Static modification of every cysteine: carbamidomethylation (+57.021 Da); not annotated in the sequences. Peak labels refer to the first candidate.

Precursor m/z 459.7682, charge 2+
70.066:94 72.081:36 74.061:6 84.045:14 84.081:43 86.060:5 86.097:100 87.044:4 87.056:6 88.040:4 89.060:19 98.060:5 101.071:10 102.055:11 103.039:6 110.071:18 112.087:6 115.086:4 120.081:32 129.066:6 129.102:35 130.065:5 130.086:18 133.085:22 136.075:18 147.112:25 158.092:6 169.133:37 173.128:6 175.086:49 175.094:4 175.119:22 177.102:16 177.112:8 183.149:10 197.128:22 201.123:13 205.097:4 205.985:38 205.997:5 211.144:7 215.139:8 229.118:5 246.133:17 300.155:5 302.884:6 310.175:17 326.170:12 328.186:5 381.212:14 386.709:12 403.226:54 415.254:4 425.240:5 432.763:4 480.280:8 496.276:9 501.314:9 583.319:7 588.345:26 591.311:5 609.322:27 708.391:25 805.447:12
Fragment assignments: imm L/I = 86.097, imm P = 70.066, y(7)++ = 403.226, imm K-NH3 = 84.081, internal PV-CO = 169.133, imm V = 72.081, y(1)-H2O+ = 129.102, y(5)+ = 609.322, y(6)+ = 708.391, y(1)+ = 147.112, internal PV = 197.128, y(1)-NH3+ = 130.086, imm Y = 136.075, y(2)+ = 310.175, imm E-H2O = 84.045, y(3)+ = 381.212, internal VE-CO = 201.123, internal PVE = 326.170, y(7)+ = 805.447, imm E = 102.055, a(2)+ = 183.149, internal PVEVA = 496.276, y(4)+ = 480.280, b(2)+ = 211.144, internal EVA = 300.155, y(5)-H2O+ = 591.311, internal VE = 229.118, internal PVEV = 425.240, internal VEV = 328.186
Peptide call: LPVEVAYK
Conf.: 99%
Chemical formula: C44H71N9O12 | Theoretical neutral mass: 917.5222 Da | Mass error: -0.4 ppm | Intensity explained: 63% | Cleavages seen: 7 of 7 | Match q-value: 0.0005 | Organism: Mus musculus | Neutral mass: 917.522 Da | Order not fixed by the main ion series: none

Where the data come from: organism=Mus musculus. The sample: treatment: IgG control pull-down. Enzyme: trypsin. Acquired on Q Exactive with HCD.